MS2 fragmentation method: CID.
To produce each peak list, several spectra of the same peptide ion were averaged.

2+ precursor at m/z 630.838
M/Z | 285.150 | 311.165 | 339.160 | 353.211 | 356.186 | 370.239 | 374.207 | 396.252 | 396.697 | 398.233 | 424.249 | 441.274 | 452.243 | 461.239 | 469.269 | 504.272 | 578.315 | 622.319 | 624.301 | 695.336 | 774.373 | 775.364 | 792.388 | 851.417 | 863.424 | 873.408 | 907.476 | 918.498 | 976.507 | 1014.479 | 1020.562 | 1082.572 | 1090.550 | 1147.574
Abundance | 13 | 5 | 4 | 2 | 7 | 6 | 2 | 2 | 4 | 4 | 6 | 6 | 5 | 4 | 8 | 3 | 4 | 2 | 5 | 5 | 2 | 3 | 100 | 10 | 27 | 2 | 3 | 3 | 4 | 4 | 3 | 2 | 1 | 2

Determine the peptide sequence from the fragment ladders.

Precursor (2+) at m/z 630.838: neutral mass 1259.661 Da.

For the y series, read from the C-terminus and start from water plus a proton (19.018):
y? 374.207: +355.189 = a gap of unknown composition
y? 461.239: +87.032 = S
y? 624.301: +163.062 = Y
y? 695.336: +71.035 = A
y? 792.388: +97.052 = P
y? 863.424: +71.036 = A
y? 976.507: +113.083 = L/I
y? 1090.550: +114.043 = N
y? 1147.574: +57.024 = G
Delta mass, final y ion to intact peptide (MH+): 113.09 = L/I

Series: b; read from: N-terminus; start: a proton (1.007):
b? 285.150: +284.143 = tentatively F + H, or Q + R, order unknown
b? 398.233: +113.083 = L/I
b? 469.269: +71.036 = A

So far the sequence reads LGNLAPAYS[gap 355.189], with masses in place of the unread parts. Each L may be isoleucine.

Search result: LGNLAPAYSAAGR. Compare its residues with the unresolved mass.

Gap 355.189 -> AAGR (355.197)
Calculated mass 1259.662 Da; observed 1259.661 Da.

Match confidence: 0.99
Peak labels: {"y8": 792.388, "y9": 863.424, "b3": 285.150, "b5": 469.269, "internal GNLA": 356.186, "a4": 370.239, "a5": 441.274, "b5-NH3": 452.243, "y7": 695.336, "y6": 624.301, "y10": 976.507, "y8^2": 396.697, "b4": 398.233, "y5": 461.239, "y8-NH3": 775.364, "y12": 1147.574, "p-NH3^2": 622.319, "y8-H2O": 774.373, "y4": 374.207, "internal LAPA": 353.211, "y11": 1090.550}